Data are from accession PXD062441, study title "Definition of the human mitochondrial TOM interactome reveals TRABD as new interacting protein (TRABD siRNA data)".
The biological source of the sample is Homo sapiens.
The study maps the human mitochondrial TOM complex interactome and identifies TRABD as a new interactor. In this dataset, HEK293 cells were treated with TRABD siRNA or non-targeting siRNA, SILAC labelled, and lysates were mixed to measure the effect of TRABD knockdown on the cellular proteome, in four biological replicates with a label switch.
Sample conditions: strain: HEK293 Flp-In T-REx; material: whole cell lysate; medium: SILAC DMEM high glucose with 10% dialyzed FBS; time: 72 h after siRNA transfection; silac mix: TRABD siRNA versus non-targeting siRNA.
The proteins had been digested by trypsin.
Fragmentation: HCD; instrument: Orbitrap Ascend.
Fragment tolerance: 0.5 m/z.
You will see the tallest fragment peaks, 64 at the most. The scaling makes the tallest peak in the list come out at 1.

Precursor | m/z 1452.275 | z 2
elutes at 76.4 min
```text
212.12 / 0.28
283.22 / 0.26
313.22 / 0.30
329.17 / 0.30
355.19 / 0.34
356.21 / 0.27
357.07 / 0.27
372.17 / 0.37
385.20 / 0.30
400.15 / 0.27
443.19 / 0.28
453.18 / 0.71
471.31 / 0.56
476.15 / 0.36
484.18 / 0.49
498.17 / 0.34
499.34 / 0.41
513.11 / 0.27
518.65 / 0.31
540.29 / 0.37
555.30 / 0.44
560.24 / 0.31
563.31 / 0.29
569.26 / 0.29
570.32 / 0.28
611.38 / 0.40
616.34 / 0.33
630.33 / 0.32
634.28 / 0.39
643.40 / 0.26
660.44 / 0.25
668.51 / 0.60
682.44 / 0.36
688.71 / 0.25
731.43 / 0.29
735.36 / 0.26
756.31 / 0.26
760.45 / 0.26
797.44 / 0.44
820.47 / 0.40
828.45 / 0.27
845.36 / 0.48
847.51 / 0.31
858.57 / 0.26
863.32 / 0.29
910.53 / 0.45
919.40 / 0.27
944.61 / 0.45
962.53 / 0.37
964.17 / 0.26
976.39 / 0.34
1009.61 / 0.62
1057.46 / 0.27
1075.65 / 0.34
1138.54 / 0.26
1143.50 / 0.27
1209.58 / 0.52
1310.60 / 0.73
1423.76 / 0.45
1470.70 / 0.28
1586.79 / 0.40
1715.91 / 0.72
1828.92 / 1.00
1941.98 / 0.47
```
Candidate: VGATAAVYSAAILEYLTAEVLELAGNASK[+8.0142] [near certain, 99%]
Modifications: a heavy SILAC label on K29
Elemental formula: C124[13C]6H211N29[15N]2O43
Monoisotopic mass: 2902.5419 Da
Matched intensity: 51%
Backbone bonds with an ion: 20 of 28
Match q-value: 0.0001
Observed mass: 2902.535 Da
Order not fixed by the main ion series: V1-T4, Y8-S9, G25-N26, A27-K29
Identified fragments: 313.22 y3, 329.17 b4, 400.15 b5, 443.19 a6, 453.18 b6-18, 471.31 b6, 484.18 y5, 555.30 y6, 570.32 b7, 668.51 y7, 797.44 y8, 820.47 b9, 858.57 y16(2+), 863.32 a10, 910.53 y9, 962.53 b11, 1009.61 y10, 1057.46 b12-18, 1075.65 b12, 1138.54 y11, 1209.58 y12, 1310.60 y13, 1423.76 y14, 1586.79 y15, 1715.91 y16, 1828.92 y17, 1941.98 y18